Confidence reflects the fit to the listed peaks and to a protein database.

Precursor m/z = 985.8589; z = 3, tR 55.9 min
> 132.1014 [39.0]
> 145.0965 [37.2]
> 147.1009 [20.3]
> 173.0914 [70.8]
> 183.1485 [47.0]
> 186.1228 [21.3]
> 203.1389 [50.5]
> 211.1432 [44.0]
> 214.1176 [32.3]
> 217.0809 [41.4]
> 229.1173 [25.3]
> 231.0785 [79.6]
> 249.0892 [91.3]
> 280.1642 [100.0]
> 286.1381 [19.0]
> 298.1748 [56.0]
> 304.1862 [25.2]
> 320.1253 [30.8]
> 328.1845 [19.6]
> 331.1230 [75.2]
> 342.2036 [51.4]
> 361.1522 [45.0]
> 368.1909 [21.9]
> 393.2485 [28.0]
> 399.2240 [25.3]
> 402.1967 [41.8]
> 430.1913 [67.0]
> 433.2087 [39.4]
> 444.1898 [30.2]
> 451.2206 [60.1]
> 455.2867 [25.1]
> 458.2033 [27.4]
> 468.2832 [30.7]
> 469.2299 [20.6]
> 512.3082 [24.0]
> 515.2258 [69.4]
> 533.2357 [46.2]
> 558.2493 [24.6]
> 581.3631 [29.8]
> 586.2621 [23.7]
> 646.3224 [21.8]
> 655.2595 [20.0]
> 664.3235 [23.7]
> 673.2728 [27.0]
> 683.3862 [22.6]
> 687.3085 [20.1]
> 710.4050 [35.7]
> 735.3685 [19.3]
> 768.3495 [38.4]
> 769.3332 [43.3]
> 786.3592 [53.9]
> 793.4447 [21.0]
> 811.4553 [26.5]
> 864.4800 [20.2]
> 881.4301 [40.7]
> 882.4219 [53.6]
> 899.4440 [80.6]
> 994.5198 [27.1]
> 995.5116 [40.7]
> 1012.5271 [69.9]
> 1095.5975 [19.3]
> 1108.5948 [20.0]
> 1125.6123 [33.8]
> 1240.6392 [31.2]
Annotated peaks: {"y1 +L": 132.1014, "y2 +A": 203.1389, "y3 +T": 304.1862, "y4 +M(ox)": 451.2206, "y8": 735.3685, "b2 +SE": 217.0809, "b3 +N": 331.1230, "b4 +V": 430.1913, "b5 +Q": 558.2493, "b6 +D": 673.2728, "b7 +L": 786.3592, "b8 +L": 899.4440, "b9 +L": 1012.5271, "b10 +L": 1125.6123, "b11 +D": 1240.6392, "y4-H2O": 433.2087, "y7-H2O": 646.3224, "b6-H2O": 655.2595, "b7-H2O": 768.3495, "b7-NH3": 769.3332, "b8-H2O": 881.4301, "b8-NH3": 882.4219, "b9-H2O": 994.5198, "a4": 402.1967, "int TA-CO": 145.0965, "int TA": 173.0914, "int PL-CO": 183.1485, "int NV-CO": 186.1228, "int PL": 211.1432, "int NV": 214.1176, "int DL": 229.1173, "int M(ox)T-H2O": 231.0785, "int M(ox)T": 249.0892, "int PLS-H2O": 280.1642, "int DVA": 286.1381, "int PLS": 298.1748, "int M(ox)TA": 320.1253, "int LDV": 328.1845, "int DLL": 342.2036, "int GGVM(ox)": 361.1522, "int LDVA": 399.2240, "int DLLL": 455.2867, "int PLSLG": 468.2832, "int PLSLGL": 581.3631}
Possible identities:
  SENVQDLLLLDVAPLSLGLETAGGVM(ox)TAL - 99%
Calculated mass: 2954.5522 Da; Matched intensity: 77%; Bond coverage: 15 of 28; Source protein: Heat shock 70 kDa protein 1A (HSPA1A, P0DMV8); Species: Homo sapiens; Observed mass: 2954.555 Da

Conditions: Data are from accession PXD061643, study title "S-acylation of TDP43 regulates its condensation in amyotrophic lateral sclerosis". The sample was prepared from Homo sapiens. The digesting enzyme was trypsin. Instrument and fragmentation method: Q Exactive, HCD.